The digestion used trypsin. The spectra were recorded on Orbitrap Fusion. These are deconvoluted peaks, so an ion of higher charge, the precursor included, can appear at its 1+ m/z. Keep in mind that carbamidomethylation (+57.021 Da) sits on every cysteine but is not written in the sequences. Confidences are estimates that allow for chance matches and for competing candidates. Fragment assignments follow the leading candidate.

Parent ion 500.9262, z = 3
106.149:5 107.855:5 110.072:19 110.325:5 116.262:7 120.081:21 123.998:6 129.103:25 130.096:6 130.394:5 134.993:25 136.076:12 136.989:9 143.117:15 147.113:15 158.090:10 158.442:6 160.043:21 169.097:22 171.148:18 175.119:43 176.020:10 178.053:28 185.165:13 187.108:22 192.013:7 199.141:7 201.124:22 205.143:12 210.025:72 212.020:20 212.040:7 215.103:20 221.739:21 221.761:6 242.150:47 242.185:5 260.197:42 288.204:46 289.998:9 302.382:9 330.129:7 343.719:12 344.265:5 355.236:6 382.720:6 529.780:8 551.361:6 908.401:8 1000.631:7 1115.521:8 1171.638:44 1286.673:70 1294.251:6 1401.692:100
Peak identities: 175.119 y1 | 288.204 y2 | 343.719 y5 2+ | 529.780 y8 2+ | 1171.638 y9 | 1286.673 y10 | 1401.692 y11 | 215.103 b2 | 330.129 b3 | 158.090 y1-NH3 | 187.108 a2
Call: VDDLQEDRLELR - 99%
Modifications: none | Molecular formula: C62H105N19O24 | Theoretical neutral mass: 1499.7580 Da | Error: -0.8 ppm | Matched intensity: 37% | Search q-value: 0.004 | Neutral mass: 1499.757 Da | Residues the ladder does not order: Q5-D7, R8-E10